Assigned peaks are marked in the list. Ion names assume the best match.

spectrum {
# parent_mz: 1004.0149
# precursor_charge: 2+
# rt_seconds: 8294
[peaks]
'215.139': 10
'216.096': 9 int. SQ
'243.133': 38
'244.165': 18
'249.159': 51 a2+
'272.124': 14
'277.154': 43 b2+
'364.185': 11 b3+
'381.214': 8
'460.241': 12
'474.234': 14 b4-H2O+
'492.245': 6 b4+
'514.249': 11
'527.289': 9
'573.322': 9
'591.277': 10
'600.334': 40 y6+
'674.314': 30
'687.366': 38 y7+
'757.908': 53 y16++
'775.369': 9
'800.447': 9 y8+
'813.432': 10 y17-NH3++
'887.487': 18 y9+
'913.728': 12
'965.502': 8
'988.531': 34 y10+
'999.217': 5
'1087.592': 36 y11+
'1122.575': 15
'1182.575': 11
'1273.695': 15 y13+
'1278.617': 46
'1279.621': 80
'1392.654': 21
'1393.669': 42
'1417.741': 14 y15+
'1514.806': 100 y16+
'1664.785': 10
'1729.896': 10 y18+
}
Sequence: YISQPGSSVVTSLSPGEAVK selected as M+1
Chance of being right: 0.90
Modified residues: none
Matched intensity: 54%
Species: Homo sapiens
Neutral mass: 2006.015 Da (M+1 peak)

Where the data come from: Organism of origin: Homo sapiens. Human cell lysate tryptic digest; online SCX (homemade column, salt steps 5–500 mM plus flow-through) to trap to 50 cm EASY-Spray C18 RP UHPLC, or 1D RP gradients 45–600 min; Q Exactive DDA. Conditions of this sample: material: cell lysate tryptic digest; method: 1D RP UHPLC-MS/MS, 360 min gradient. Tandem mass spectra were obtained by HCD.